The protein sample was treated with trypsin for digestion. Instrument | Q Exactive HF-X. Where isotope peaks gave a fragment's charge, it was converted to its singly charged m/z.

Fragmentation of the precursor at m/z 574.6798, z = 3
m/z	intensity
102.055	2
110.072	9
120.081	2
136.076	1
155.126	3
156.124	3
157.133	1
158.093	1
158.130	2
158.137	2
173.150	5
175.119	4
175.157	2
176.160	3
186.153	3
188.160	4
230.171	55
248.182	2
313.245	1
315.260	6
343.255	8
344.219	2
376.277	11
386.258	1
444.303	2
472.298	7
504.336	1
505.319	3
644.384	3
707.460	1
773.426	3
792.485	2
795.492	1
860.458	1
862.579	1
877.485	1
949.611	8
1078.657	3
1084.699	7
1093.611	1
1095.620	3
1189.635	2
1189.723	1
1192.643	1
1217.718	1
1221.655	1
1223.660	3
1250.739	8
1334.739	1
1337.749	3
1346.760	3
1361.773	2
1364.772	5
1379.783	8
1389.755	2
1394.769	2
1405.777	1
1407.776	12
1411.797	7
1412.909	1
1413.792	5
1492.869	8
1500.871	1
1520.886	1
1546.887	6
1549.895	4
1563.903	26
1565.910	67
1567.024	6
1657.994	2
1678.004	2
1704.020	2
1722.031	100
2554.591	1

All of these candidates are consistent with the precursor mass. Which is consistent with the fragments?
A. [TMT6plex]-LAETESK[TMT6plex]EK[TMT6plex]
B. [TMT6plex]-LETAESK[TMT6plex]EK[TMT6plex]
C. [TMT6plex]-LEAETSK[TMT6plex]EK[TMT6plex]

The answer is B, [TMT6plex]-LETAESK[TMT6plex]EK[TMT6plex]. The matched b and y ions number 12 for A, 14 for B and 12 for C.

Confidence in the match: 0.99
Fragment annotation:
* 102.06 = immonium E
* 230.17 = intact tag
* 315.26 = a1
* 343.26 = b1
* 376.28 = y1
* 444.30 = a2
* 472.30 = b2
* 505.32 = y2
* 644.38 = b4
* 773.43 = b5
* 860.46 = b6
* 862.58 = y3
* 949.61 = y4
* 1078.66 = y5
* 1189.72 = a7
* 1217.72 = b7
* 1250.74 = y7
* 1346.76 = b8
* 1361.77 = y8-18
* 1379.78 = y8
* 1722.03 = p